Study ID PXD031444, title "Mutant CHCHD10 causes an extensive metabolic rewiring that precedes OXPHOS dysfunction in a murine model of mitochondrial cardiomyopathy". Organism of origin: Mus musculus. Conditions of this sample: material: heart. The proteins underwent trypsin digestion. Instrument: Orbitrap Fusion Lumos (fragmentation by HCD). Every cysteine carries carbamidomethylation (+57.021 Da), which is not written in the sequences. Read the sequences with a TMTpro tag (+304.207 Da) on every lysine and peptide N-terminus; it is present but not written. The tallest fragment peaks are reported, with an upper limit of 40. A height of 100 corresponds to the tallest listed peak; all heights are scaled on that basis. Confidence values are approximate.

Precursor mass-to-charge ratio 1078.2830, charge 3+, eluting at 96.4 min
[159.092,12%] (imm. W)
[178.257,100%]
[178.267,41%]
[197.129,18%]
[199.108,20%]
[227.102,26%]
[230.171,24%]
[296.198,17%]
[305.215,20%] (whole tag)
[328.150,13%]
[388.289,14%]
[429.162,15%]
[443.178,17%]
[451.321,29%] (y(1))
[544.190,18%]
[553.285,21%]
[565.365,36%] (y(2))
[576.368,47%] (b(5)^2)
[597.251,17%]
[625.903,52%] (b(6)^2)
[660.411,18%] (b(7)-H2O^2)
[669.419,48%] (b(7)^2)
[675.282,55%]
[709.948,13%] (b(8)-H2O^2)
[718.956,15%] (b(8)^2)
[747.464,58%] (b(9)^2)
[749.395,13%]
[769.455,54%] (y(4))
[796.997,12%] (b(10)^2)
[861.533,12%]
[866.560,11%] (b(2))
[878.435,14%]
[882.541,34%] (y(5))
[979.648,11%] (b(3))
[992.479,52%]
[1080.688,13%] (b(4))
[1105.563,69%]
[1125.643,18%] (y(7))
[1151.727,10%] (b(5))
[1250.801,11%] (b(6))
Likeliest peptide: EKLTAVSVGVQGSGWGWLGFNK (99%)
Elemental formula: C131[13C]21H237N31[15N]6O39 | Precursor error: +1.4 ppm | Backbone bonds with an ion: 14 of 21 | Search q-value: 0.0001 | From protein: Superoxide dismutase [Mn], mitochondrial (Sod2, P09671) | Position in protein: 133-154 | Protein's organism: Mus musculus | Precursor neutral mass: 3231.827 Da | Residues the ladder does not order: E1-K2, Q11-W15, G16-W17, G19-F20